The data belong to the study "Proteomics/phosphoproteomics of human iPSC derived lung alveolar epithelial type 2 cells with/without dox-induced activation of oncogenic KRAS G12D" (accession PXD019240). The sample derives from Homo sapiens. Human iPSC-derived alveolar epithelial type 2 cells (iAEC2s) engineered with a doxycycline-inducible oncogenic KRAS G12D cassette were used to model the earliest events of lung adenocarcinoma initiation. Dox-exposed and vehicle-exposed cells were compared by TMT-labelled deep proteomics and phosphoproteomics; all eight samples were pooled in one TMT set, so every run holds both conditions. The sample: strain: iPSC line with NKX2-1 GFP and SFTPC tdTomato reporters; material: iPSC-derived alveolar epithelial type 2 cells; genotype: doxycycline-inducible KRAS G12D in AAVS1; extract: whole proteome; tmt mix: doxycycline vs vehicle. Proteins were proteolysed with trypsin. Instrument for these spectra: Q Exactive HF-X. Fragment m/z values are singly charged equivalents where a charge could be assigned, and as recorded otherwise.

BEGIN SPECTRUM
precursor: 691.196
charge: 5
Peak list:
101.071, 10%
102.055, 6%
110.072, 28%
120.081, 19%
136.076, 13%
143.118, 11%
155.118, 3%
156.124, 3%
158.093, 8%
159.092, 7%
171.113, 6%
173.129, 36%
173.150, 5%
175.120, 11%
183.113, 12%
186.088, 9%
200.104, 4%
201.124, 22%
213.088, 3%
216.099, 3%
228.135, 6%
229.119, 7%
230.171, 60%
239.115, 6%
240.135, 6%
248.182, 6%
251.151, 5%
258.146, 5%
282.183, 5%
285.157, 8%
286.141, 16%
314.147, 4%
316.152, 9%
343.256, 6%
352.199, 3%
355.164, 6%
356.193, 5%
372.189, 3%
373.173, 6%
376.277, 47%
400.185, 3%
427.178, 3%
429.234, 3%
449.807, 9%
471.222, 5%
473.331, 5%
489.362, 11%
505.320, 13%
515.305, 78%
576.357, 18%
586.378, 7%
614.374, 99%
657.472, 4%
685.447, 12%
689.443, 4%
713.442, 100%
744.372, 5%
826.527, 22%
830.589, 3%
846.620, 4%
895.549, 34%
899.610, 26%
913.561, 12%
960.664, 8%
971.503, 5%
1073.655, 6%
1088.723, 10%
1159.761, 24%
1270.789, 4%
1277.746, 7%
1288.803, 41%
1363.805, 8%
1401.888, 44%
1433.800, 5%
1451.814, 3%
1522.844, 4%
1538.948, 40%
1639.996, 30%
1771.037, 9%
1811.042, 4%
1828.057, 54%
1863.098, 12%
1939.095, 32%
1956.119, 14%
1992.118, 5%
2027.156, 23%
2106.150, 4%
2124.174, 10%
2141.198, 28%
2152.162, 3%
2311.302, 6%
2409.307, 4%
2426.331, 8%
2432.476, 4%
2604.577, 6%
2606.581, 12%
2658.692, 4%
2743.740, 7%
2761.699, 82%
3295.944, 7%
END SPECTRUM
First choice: [+229.1629]-IGDVVLSIDGINAQGMTHLEAQNK[+229.1629]IK[+229.1629]
How sure: very strong, 99%
Modified residues: a TMT 6/10/11-plex tag on the N-terminus, a TMT 6/10/11-plex tag on K24 and a TMT 6/10/11-plex tag on K26
Calculated mass: 3450.9477 Da
Explained intensity: 75%
Bond coverage: 23 of 25
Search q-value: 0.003
Species: Homo sapiens
Measured neutral mass: 3450.944 Da
Residues whose order the peaks leave open: G2-D3, G10-I11
Ion assignments: [(713.442, "b5"), (614.374, "b4"), (515.305, "b3"), (230.171, "intact tag"), (1828.057, "y12"), (376.277, "y1"), (1401.888, "y8"), (1288.803, "y7"), (1538.948, "y9"), (173.129, "internal LS-CO"), (895.549, "b7-H2O"), (1939.095, "y13-NH3"), (1639.996, "y10"), (110.072, "H immonium"), (2141.198, "y15"), (1159.761, "y6"), (2027.156, "y14"), (201.124, "internal LS"), (826.527, "b6"), (286.141, "internal IDG"), (1956.119, "y13"), (913.561, "b7"), (685.447, "a5"), (183.113, "internal LS-H2O"), (143.118, "internal GI-CO"), (489.362, "y2"), (1088.723, "y5"), (101.071, "Q immonium"), (2124.174, "y15-NH3"), (186.088, "internal NA"), (316.152, "internal SID"), (1771.037, "y11"), (960.664, "y4"), (158.093, "internal NA-CO"), (285.157, "internal GIN"), (2426.331, "y18"), (229.119, "internal ID"), (586.378, "a4"), (102.055, "E immonium"), (171.113, "internal GI"), (373.173, "internal SIDG"), (2311.302, "y17"), (343.256, "b1"), (228.135, "internal IN"), (239.115, "internal TH"), (356.193, "internal GINA"), (251.151, "internal HL"), (846.620, "y3"), (1811.042, "y12-NH3"), (2409.307, "y18-NH3"), (314.147, "internal NAQ"), (1270.789, "y7-H2O"), (200.104, "internal AQ"), (400.185, "internal DGIN"), (427.178, "internal GMTH"), (429.234, "internal LSID"), (352.199, "internal THL")]